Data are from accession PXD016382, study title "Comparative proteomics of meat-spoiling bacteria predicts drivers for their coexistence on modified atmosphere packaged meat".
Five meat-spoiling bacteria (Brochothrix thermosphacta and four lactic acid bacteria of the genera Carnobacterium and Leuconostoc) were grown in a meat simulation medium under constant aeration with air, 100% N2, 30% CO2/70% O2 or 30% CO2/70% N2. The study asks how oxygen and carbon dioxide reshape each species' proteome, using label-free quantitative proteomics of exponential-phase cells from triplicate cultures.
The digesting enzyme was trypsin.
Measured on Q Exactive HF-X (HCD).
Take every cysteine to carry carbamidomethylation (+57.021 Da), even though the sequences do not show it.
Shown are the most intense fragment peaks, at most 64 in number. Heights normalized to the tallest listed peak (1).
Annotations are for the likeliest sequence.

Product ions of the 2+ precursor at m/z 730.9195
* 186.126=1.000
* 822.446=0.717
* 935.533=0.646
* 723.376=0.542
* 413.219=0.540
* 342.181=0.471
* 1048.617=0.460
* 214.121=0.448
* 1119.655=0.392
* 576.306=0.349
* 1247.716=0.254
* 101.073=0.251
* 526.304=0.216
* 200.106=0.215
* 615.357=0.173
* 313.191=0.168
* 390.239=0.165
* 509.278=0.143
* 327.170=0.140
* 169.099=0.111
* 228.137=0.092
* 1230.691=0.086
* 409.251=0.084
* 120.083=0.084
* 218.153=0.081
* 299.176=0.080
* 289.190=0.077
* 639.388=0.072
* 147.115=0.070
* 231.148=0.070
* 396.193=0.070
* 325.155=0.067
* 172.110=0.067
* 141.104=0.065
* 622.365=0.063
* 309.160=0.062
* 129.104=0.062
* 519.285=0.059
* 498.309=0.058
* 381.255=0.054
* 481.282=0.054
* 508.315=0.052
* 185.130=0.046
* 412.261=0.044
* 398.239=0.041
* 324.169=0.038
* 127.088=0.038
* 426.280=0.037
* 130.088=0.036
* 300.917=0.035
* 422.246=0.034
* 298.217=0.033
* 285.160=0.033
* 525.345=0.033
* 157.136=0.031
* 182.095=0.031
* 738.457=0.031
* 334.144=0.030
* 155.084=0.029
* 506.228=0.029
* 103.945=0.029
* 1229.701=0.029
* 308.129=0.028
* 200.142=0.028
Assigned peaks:
immonium Q: 101.073
immonium F: 120.083
y(1)-H2O+: 129.104
y(1)-NH3+: 130.088
y(1)+: 147.115
internal AL-CO: 157.136
internal QA-CO: 172.110
internal AL: 185.130
a(2)+: 186.126
internal QA: 200.106
y(2)-H2O+: 200.142
b(2)+: 214.121
y(2)+: 218.153
internal VQ: 228.137
y(3)+: 289.190
internal ALI: 298.217
internal VQA: 299.176
internal QAL: 313.191
b(3)-H2O+: 324.169
b(3)-NH3+: 325.155
internal FGE: 334.144
b(3)+: 342.181
y(4)+: 390.239
b(4)-NH3+: 396.193
internal VQAL: 412.261
b(4)+: 413.219
internal QALI: 426.280
a(5)+: 498.309
b(5)-NH3+: 509.278
y(5)+: 519.285
b(5)+: 526.304
y(6)+: 576.306
y(12)-H2O++: 615.357
b(6)-NH3+: 622.365
b(6)+: 639.388
y(7)+: 723.376
b(7)+: 738.457
y(8)+: 822.446
y(9)+: 935.533
y(10)+: 1048.617
y(11)+: 1119.655
y(12)-H2O+: 1229.701
y(12)-NH3+: 1230.691
y(12)+: 1247.716
Interpretation: NVQALIVFGETAAK (99%)
Mods: none; Molecular formula: C66H109N17O20; Mass error: +14.3 ppm; Explained intensity: 89%; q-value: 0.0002; Organism: Carnobacterium maltaromaticum; Measured neutral mass: 1459.824 Da